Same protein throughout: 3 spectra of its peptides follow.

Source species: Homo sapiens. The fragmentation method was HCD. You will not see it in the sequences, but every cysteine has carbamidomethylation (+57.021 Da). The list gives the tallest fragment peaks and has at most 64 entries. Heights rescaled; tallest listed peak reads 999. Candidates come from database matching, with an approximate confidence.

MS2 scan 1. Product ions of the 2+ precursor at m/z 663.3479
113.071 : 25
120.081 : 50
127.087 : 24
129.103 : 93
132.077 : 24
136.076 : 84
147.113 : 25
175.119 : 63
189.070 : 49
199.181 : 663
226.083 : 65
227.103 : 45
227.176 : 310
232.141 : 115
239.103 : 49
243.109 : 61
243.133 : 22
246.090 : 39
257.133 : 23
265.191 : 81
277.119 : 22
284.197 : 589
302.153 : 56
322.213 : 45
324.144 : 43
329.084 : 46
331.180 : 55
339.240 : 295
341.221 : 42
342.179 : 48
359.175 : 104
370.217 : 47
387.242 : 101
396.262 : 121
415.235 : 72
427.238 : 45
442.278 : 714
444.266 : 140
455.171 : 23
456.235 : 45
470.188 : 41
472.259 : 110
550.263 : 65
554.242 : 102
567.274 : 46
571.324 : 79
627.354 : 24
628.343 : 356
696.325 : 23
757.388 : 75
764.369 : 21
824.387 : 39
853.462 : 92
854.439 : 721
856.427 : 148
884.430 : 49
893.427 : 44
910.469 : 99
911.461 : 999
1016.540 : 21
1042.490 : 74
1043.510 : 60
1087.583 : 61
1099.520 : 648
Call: LLGMGPEGQ(deam)PLGR - 99%
Marked peaks:
  911.461 y9
  854.439 y8
  442.278 y4
  199.181 a2
  1099.520 y11
  284.197 b3
  628.343 y6
  227.176 b2
  856.427 a9
  444.266 a5
  232.141 y2
  472.259 b5
  359.175 internal LGMG
  387.242 a4
  571.324 y5
  757.388 y7
  1042.490 y10
  415.235 b4
  550.263 y11++
  175.119 y1
  302.153 internal LGM
  189.070 internal GM
  884.430 b9
  456.235 y9++
  227.103 internal PE
  246.090 internal GMG

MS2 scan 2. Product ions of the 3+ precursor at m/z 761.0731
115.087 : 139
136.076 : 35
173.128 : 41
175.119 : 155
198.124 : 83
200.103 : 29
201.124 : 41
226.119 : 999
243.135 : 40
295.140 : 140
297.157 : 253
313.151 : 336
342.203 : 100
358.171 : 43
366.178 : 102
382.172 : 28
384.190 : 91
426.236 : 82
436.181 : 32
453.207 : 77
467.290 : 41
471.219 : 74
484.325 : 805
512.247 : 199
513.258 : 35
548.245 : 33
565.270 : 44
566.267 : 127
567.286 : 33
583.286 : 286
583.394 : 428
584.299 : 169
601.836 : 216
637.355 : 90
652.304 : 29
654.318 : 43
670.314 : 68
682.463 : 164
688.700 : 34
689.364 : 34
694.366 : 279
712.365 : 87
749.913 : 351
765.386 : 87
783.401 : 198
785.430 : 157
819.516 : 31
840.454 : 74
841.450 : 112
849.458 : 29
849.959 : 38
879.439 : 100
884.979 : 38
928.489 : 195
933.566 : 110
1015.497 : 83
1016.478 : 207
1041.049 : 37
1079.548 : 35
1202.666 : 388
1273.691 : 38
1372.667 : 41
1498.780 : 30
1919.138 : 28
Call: ISPQSAQAPQAPGDNHVVPVLR - 99%
Marked peaks:
  226.119 internal PQ
  484.325 y4
  583.394 y5
  1202.666 y11
  749.913 y14++
  313.151 internal SPQ
  583.286 internal PQSAQA
  694.366 y20+++
  297.157 internal QAP
  601.836 y11++
  512.247 internal PQSAQ
  783.401 b8
  928.489 y18++
  682.463 y6
  785.430 y15++
  175.119 y1
  295.140 internal SPQ-H2O
  933.566 y8
  384.190 internal PQSA
  637.355 y12++
  765.386 b8-H2O
  712.365 b7
  198.124 internal PQ-CO
  426.236 b4
  840.454 y16-H2O++
  358.171 internal SAQA
  201.124 b2
  173.128 a2
  467.290 y8++
  849.959 y16++ isotope
  884.979 y17++
  1041.049 y20++
  1079.548 b11
  819.516 y7
  849.458 y16++
  200.103 internal AQ

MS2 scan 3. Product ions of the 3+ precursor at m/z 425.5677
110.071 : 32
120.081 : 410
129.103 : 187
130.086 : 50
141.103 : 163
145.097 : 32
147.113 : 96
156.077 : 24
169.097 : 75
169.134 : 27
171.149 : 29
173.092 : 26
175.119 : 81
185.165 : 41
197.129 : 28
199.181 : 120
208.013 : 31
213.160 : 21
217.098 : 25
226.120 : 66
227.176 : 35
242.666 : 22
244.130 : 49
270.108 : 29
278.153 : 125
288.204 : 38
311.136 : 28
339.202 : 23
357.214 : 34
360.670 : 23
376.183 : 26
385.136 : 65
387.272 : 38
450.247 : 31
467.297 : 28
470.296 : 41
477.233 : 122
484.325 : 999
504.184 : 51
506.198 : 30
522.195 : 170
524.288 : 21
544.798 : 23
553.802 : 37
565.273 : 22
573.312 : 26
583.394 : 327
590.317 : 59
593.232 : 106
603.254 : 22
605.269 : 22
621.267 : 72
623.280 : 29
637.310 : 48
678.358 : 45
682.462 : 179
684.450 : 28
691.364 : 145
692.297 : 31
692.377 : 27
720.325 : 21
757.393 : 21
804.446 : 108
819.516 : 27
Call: APGDN(deam)HVVPVLR - 99%
Marked peaks:
  484.325 y4
  583.394 y5
  682.462 y6
  522.195 internal PGDN(deam)H
  141.103 a2
  593.232 b6
  175.119 y1
  169.097 b2
  621.267 internal PGDN(deam)HV
  226.120 b3
  385.136 internal PGDN(deam)
  185.165 internal VL-CO
  387.272 y3
  288.204 y2
  553.802 y10++
  110.071 Imm-H
  692.297 b7
  270.108 internal PGD
  197.129 internal VP
  467.297 y4-NH3
  819.516 y7
  169.134 internal VP-CO
  544.798 y10-H2O++
  242.666 y4++
  213.160 internal VL

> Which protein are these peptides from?
Major vault protein (MVP, Q14764).

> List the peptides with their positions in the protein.
LLGMGPEGQPLGR (848-860), ISPQSAQAPQAPGDNHVVPVLR (872-893), APGDNHVVPVLR (882-893).

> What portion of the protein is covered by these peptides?
35/893 residues (4%).